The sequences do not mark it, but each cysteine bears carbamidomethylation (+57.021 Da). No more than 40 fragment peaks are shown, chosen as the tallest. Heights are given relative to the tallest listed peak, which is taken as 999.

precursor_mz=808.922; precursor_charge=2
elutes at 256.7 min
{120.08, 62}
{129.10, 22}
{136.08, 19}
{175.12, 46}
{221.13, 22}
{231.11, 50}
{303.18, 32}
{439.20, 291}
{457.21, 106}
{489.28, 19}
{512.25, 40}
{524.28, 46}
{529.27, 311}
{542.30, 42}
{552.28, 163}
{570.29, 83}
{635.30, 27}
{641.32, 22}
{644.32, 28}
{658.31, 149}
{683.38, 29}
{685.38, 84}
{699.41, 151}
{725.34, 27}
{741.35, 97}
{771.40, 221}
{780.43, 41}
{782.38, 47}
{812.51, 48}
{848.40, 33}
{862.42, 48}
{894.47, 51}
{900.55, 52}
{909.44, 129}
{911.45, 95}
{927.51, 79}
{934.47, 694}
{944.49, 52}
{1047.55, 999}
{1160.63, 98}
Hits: {"(-17.03)-QPFTILYLEPEQR": "confident"}
Modified residues: cyclisation to pyroglutamate on the N-terminus
Formula: C76H113N17O22
Calculated mass: 1615.8246 Da
Neutral mass: 1615.829 Da
Stretches of unproven order: Q1-T4, P10-E11
Explained peaks: 120.08 = imm. F, 136.08 = imm. Y, 175.12 = y(1), 303.18 = y(2), 439.20 = b(4)-H2O, 457.21 = b(4), 512.25 = y(4)-NH3, 524.28 = y(8)^2, 529.27 = y(4), 542.30 = a(5), 552.28 = b(5)-H2O, 570.29 = b(5), 658.31 = y(5), 683.38 = b(6), 771.40 = y(6), 934.47 = y(7), 1047.55 = y(8), 1160.63 = y(9)

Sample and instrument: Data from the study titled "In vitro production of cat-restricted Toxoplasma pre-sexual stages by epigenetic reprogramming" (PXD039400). The study covers Homo sapiens and Toxoplasma gondii RH. The sample: strain: RH AP2XII-1 mAID / AP2XI-2 mAID; material: infected human foreskin fibroblast cells; genotype: AP2XII-1 and AP2XI-2 conditional double knockdown (auxin-inducible degron); treatment: indole-3-acetic acid (AP2 depletion); time: 48 h; medium: DMEM with 10% fetal bovine serum. Proteins were digested with trypsin. Instrument: Q Exactive HF.